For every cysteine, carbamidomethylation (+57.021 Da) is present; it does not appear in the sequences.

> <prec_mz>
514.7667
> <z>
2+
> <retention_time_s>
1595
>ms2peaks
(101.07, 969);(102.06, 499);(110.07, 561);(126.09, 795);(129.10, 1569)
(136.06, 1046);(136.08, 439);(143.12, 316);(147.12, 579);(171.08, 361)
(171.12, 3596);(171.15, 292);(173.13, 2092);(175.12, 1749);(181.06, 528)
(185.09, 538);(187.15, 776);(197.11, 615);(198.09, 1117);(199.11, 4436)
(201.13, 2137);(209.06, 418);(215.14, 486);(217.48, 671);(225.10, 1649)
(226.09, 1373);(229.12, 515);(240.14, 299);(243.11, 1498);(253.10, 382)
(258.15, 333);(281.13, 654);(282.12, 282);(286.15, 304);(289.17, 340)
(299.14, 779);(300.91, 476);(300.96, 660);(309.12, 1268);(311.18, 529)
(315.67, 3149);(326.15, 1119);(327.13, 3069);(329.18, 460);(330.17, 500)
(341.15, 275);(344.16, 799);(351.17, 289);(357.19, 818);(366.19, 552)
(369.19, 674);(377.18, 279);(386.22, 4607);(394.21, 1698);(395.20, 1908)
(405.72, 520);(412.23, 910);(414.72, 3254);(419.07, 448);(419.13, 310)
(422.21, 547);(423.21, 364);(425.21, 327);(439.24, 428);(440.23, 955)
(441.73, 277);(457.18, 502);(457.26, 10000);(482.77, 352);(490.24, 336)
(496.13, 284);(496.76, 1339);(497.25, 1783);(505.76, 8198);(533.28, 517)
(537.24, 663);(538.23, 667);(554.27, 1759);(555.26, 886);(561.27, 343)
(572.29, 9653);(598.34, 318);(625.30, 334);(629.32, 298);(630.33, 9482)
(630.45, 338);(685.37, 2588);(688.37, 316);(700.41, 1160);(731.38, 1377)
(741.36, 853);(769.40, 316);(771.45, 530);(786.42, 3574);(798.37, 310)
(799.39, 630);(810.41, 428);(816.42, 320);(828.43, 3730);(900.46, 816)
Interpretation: QNTLDAPNR
Conf.: very strong
Precursor error: +13.8 ppm; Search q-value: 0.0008; Precursor neutral mass: 1027.519 Da; Termini: one end was not made by the enzyme
Labelled peaks:
- 101.07: a1
- 175.12: y1
- 187.15: int(TL-28)
- 201.13: int(LD-28)
- 215.14: int(TL)
- 225.10: b2-18
- 226.09: b2-17
- 229.12: int(LD)
- 243.11: b2
- 289.17: y2
- 311.18: int(NTL-18)
- 326.15: b3-18
- 327.13: b3-17
- 329.18: int(NTL)
- 330.17: int(TLD)
- 344.16: b3
- 369.19: y3-17
- 386.22: y3
- 440.23: y4-17
- 441.73: y8-18(2+)
- 457.26: y4
- 505.76: prec-18(2+)
- 554.27: b5-18
- 555.26: y5-17
- 572.29: y5
- 625.30: b6-18
- 685.37: y6
- 769.40: y7-17
- 786.42: y7
- 900.46: y8

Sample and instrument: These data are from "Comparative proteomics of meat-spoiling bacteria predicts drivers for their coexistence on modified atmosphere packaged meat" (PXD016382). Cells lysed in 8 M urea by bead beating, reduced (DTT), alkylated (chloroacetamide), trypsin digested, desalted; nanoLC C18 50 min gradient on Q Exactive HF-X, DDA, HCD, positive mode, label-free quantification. The peptides result from digestion with trypsin. Setup: Q Exactive HF-X, HCD.